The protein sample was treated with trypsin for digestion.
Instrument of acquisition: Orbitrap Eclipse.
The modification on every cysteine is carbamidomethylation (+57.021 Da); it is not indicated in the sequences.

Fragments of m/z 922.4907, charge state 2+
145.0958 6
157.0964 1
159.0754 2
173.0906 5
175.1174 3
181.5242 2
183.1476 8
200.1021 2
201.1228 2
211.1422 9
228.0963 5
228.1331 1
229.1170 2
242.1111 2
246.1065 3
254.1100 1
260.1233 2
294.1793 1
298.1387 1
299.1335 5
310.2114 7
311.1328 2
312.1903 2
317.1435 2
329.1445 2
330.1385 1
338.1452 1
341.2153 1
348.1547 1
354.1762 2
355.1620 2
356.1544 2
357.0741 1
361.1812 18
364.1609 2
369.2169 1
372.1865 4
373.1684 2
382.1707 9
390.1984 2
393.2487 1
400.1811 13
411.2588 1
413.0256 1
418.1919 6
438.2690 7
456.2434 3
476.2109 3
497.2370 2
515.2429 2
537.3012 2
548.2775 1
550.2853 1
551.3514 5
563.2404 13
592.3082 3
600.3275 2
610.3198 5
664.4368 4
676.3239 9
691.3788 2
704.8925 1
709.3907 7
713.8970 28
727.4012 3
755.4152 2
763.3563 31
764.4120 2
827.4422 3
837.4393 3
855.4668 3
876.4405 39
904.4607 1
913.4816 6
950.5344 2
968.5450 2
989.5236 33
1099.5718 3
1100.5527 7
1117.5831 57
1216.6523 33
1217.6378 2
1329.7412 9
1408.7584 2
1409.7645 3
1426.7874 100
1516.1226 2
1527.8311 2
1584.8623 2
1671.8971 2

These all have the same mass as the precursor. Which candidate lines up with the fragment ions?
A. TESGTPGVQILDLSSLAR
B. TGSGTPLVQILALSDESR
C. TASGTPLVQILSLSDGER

Best fit: C

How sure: 99%
Explained peaks: 145.0958 a_2, 159.0754 int. AS, 173.0906 b_2, 175.1174 y_1, 183.1476 int. PL-CO, 201.1228 int. LS, 211.1422 int. PL, 228.0963 int. SGT-H2O, 228.1331 int. VQ, 242.1111 b_3-H2O, 246.1065 int. SGT, 260.1233 b_3, 294.1793 int. TPL-H2O, 299.1335 b_4-H2O, 310.2114 int. PLV, 312.1903 int. TPL, 317.1435 b_4, 341.2153 int. LVQ, 361.1812 y_3, 373.1684 int. LSDG, 390.1984 a_5, 400.1811 b_5-H2O, 411.2588 int. TPLV, 418.1919 b_5, 438.2690 int. PLVQ, 476.2109 y_4, 497.2370 b_6-H2O, 515.2429 b_6, 550.2853 y_10-H2O 2+, 551.3514 int. PLVQI, 563.2404 y_5, 610.3198 b_7-H2O, 664.4368 int. PLVQIL, 676.3239 y_6, 704.8925 y_13-H2O 2+, 709.3907 b_8-H2O, 713.8970 y_13 2+, 727.4012 b_8, 755.4152 y_14-H2O 2+, 763.3563 y_7, 764.4120 y_14 2+, 827.4422 y_16-H2O 2+, 837.4393 b_9-H2O, 855.4668 b_9, 876.4405 y_8, 913.4816 parent-H2O 2+, 950.5344 b_10-H2O, 968.5450 b_10, 989.5236 y_9, 1099.5718 y_10-H2O, 1100.5527 y_10-NH3, 1117.5831 y_10, 1216.6523 y_11, 1329.7412 y_12, 1408.7584 y_13-H2O, 1409.7645 y_13-NH3, 1426.7874 y_13, 1527.8311 y_14, 1584.8623 y_15, 1671.8971 y_16